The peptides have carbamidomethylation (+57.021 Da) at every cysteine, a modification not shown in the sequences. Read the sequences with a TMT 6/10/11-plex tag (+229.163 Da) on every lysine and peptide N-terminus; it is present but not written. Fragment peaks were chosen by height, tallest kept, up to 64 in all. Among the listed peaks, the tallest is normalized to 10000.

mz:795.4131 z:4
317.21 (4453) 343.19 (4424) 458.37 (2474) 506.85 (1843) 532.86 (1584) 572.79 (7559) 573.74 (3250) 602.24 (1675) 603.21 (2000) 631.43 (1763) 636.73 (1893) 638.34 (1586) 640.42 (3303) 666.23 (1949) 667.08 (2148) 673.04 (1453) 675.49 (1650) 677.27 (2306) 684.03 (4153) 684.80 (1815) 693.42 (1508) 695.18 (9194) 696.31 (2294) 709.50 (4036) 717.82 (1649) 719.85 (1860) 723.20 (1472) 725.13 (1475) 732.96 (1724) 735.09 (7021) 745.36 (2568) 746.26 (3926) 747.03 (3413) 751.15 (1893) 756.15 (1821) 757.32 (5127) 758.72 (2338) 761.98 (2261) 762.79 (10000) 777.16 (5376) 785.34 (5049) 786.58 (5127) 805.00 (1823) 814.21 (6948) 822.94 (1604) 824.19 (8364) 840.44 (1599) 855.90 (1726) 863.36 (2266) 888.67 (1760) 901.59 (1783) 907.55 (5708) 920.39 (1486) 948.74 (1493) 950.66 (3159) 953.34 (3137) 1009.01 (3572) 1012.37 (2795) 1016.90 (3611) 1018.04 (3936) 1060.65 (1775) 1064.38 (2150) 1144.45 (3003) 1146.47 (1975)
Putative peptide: SPPPSPGPLGYSSVGTPVGAPLS[Phospho]PVLDPAR - strong, 90%
Chemical formula: C138[13C]4H226N34[15N]O45P
Calculated mass: 3177.6314 Da
Backbone bonds with an ion: 11 of 29
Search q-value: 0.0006
Protein match: Zinc finger protein ZIC 5 (ZIC5, Q96T25)
Protein positions: 554-583
Taxon: Homo sapiens
Observed mass: 3177.623 Da
Ions assigned:
  317.21 b1
  343.19 y3
  458.37 y4
  572.79 y10²⁺
  695.18 b5
  696.31 b5 M+1
  735.09 y14²⁺
  785.34 y15²⁺
  814.21 y16²⁺
  855.90 b16²⁺
  863.36 y17²⁺
  901.59 y19-H3PO4²⁺
  950.66 y19²⁺
  1009.01 b20-H2O²⁺
  1018.04 b20²⁺
  1060.65 y21²⁺
  1144.45 y10

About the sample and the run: Species of origin: Homo sapiens. Recorded for this sample: strain: HEK293T; material: cells; extract: phosphopeptide enrichment (Fe-NTA); fraction: 6. Proteins were proteolysed with trypsin. The peptide ions were fragmented by CID; the mass spectrometer was Orbitrap Fusion Lumos. Low-resolution MS/MS; allow 0.5 m/z on fragment masses.